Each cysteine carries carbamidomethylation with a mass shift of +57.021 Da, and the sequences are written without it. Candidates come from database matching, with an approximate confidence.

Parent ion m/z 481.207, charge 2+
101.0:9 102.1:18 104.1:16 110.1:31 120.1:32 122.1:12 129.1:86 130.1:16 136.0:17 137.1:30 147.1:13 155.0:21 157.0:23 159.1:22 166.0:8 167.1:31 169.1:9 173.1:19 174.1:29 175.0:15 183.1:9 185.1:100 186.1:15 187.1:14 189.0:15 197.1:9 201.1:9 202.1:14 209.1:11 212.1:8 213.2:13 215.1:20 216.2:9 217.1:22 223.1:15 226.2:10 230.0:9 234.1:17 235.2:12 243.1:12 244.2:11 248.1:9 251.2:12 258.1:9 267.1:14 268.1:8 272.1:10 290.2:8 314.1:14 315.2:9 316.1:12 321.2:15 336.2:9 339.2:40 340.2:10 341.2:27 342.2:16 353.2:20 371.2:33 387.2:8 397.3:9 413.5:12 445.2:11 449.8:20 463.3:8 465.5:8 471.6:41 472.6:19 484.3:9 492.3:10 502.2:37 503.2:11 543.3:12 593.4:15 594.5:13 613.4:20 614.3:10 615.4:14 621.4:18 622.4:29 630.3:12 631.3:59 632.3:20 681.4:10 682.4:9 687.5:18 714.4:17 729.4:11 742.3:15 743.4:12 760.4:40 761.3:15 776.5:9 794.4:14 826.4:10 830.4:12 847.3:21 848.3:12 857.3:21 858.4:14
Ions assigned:
ion	m/z
y1+ +R(+10)	185.1
y2+ +W	371.2
y3+ +M	502.2
y4+ +E	631.3
y5+ +E	760.4
y6+ +S	847.3
b2+ +NS	202.1
y1-H2O+	167.1
y2-H2O+	353.2
y3-H2O+	484.3
b3-NH3+	314.1
a2+	174.1
imm M	104.1
imm W	159.1
y3+ iso1	503.2
y4+ iso1	632.3
y5+ iso1	761.3
y6+ iso1	848.3
Possible peptides:
  NSEEMWR(+10): 0.99
Modified residues: a heavy SILAC label on R7 | Elemental formula: C33[13C]6H58N8[15N]4O14S | Monoisotopic mass: 960.3999 Da | Intensity explained: 28% | Bond coverage: 6 of 6 | Protein match: Exocyst complex component 8 (EXOC8, Q8IYI6) | Residues: 570-576 | Taxon: Homo sapiens | Order taken from the database: none

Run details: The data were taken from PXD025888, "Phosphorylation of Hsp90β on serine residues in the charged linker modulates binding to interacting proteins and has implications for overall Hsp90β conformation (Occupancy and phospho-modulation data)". The origin of the sample is Homo sapiens. Source instrument: Orbitrap Fusion. The fragment scans are low resolution (about ±0.5 m/z).